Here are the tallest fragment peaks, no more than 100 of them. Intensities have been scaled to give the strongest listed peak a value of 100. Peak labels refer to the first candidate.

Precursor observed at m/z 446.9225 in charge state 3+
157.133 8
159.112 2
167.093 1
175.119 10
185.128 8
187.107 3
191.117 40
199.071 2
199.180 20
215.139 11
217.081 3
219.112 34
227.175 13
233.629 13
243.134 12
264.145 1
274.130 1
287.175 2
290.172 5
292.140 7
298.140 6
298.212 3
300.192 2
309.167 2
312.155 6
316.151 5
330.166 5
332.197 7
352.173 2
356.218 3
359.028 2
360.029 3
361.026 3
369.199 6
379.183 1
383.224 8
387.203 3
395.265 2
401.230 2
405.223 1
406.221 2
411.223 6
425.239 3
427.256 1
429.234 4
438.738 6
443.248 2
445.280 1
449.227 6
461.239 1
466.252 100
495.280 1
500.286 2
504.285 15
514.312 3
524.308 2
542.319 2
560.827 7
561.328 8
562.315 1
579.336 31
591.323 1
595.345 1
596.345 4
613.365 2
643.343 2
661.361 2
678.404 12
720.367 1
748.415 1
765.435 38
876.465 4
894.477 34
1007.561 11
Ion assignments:
157.133 → internal AI-CO
159.112 → internal SV-CO
175.119 → y1
185.128 → internal AI
187.107 → internal SV
191.117 → a2
199.071 → internal ES-H2O
199.180 → internal IL-CO
215.139 → internal LE-CO
217.081 → internal ES
219.112 → b2
227.175 → internal IL
233.629 → y3²⁺
243.134 → internal LE
264.145 → internal PH[Carbamidomethyl]-CO
290.172 → y4²⁺
292.140 → internal PH[Carbamidomethyl]
298.140 → internal ESV-H2O
298.212 → internal AIL
300.192 → internal SVL
312.155 → internal LES-H2O
316.151 → internal ESV
330.166 → internal LES
332.197 → b3
352.173 → y2-NH3
356.218 → internal ILE
369.199 → y2
383.224 → y6²⁺
405.223 → internal LPH[Carbamidomethyl]
427.256 → internal AILE
429.234 → internal LESV
438.738 → y7-H2O²⁺
443.248 → internal ILES
445.280 → b4
449.227 → y3-NH3
466.252 → y3
495.280 → y8-H2O²⁺
504.285 → y8²⁺
560.827 → y9²⁺
561.328 → y4-H2O
562.315 → y4-NH3
579.336 → y4
596.345 → y10²⁺
643.343 → b6-H2O
661.361 → b6
678.404 → y5
748.415 → y6-NH3
765.435 → y6
876.465 → y7-H2O
894.477 → y7
1007.561 → y8
Candidates:
1. FAILESVLPH[Carbamidomethyl]R | probable, 90%
Chemical formula: C62H99N17O16; Mass error: +0.1 ppm; Bonds covered: 10 of 10; Observed mass: 1337.746 Da; Order taken from the database: none

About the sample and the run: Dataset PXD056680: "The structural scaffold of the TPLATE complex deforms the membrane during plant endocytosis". The material is from Arabidopsis thaliana. Protein cleavage by trypsin.